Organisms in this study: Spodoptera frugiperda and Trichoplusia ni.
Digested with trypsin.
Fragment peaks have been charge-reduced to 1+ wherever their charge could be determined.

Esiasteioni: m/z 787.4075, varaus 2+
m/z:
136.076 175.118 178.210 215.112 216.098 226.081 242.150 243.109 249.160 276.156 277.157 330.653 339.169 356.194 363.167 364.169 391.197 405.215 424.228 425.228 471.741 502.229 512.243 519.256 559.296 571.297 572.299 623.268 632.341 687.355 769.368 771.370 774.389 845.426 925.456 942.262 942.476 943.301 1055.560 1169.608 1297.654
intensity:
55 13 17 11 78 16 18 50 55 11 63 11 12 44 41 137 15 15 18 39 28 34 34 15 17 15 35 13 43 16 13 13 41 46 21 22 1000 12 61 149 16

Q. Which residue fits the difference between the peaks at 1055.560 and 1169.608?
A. They sit 114.048 apart, and that matches asparagine (N) (residue mass 114.043).

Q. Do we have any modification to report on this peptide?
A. No, none to report.

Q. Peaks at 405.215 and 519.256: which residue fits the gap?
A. Observed difference: 114.041. Matching residue: asparagine (N). Residue mass: 114.043.

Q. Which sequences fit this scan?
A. YLQNLPASQGAQGAR (prob. 0.99)

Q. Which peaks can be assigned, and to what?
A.
175.118 y1+
559.296 y6+
687.355 y7+
774.389 y8+
845.426 y9+
942.476 y10+
471.741 y10++
1055.560 y11+
1169.608 y12+
1297.654 y13+
277.157 b2+
405.215 b3+
519.256 b4+
632.341 b5+
925.456 y10-NH3+
502.229 b4-NH3+
249.160 a2+
215.112 internal QN-CO
216.098 internal SQ
242.150 internal LQ
243.109 internal QN
356.194 internal LQN
512.243 internal PASQGA
136.076 Imm-Y